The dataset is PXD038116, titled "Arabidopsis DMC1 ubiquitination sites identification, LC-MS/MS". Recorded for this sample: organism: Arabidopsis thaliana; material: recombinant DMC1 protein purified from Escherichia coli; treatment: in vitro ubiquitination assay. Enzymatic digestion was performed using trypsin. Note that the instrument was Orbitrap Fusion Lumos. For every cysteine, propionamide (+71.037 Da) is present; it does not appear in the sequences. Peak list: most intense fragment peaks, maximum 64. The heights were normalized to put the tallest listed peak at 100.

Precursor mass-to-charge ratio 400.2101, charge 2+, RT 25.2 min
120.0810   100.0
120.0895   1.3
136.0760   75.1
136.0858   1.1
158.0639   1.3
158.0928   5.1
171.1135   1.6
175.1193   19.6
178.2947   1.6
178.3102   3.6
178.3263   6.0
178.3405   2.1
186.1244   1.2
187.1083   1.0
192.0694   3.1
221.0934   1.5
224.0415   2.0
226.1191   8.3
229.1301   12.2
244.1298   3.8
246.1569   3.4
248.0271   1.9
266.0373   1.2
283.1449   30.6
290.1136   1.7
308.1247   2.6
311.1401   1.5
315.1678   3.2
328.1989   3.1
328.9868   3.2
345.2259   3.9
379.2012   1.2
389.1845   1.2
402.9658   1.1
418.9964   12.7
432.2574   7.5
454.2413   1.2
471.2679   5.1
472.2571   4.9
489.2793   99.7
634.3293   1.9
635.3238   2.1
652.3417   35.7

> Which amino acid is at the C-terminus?
R, arginine.

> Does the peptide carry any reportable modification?
No.

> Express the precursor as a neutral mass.
Result 798.406 Da; calc: (m/z − 1.00728) × 2.

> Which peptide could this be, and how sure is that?
FYGSVAR (confidence 0.99)

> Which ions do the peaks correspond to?
  175.1193 y1 +R
  246.1569 y2 +A
  345.2259 y3 +V
  432.2574 y4 +S
  489.2793 y5 +G
  652.3417 y6 +Y
  311.1401 b2 +FY
  158.0928 y1-NH3
  229.1301 y2-NH3
  328.1989 y3-NH3
  471.2679 y5-H2O
  472.2571 y5-NH3
  634.3293 y6-H2O
  283.1449 a2
  171.1135 internal-VA
  187.1083 internal-SV
  221.0934 internal-YG
  226.1191 internal-GSV-H2O
  244.1298 internal-GSV
  290.1136 internal-YGS-H2O
  308.1247 internal-YGS
  315.1678 internal-GSVA
  120.0810 Imm-F
  136.0760 Imm-Y